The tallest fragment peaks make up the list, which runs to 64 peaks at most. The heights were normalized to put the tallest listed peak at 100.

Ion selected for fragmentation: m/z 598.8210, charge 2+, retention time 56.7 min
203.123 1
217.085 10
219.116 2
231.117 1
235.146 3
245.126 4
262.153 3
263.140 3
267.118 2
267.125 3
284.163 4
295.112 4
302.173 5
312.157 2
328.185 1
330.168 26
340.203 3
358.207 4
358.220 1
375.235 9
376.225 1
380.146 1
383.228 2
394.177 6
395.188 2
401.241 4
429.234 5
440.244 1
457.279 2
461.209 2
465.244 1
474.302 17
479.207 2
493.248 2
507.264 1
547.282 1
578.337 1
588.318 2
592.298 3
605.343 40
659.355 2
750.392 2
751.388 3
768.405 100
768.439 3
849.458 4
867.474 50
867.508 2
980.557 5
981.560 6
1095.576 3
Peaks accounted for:
| m/z | ion |
|---|---|
| 262.153 | y2 |
| 375.235 | y3 |
| 474.302 | y4 |
| 605.343 | y5 |
| 768.405 | y6 |
| 867.474 | y7 |
| 980.557 | y8 |
| 1095.576 | y9 |
| 217.085 | b2 |
| 330.168 | b3 |
| 429.234 | b4 |
| 592.298 | b5 |
| 245.126 | y2-17 |
| 358.207 | y3-17 |
| 457.279 | y4-17 |
| 588.318 | y5-17 |
| 750.392 | y6-18 |
| 751.388 | y6-17 |
| 849.458 | y7-18 |
| 312.157 | b3-18 |
| 302.173 | a3 |
| 401.241 | a4 |
| 203.123 | int(MV-28) |
| 231.117 | int(MV) |
| 235.146 | int(VY-28) |
| 263.140 | int(VY) |
| 267.118 | int(YM-28) |
| 295.112 | int(YM) |
| 328.185 | int(DIV) |
| 376.225 | int(IVY) |
| 394.177 | int(VYM) |
| 493.248 | int(VYMV) |
| 507.264 | int(IVYM) |
Best hit: TDIVYMVLSR (prob. 0.99)
Chemical formula: C53H89N13O16S | Monoisotopic mass: 1195.6271 Da | Precursor mass error: +0.3 ppm | Matched intensity: 89% | Backbone bonds with an ion: 8 of 9 | Observed mass: 1195.627 Da | Residues whose order the peaks leave open: S9-R10

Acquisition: The sample: extract: PBS wash with protease inhibitors. The proteins underwent trypsin digestion. Instrument: timsTOF Pro.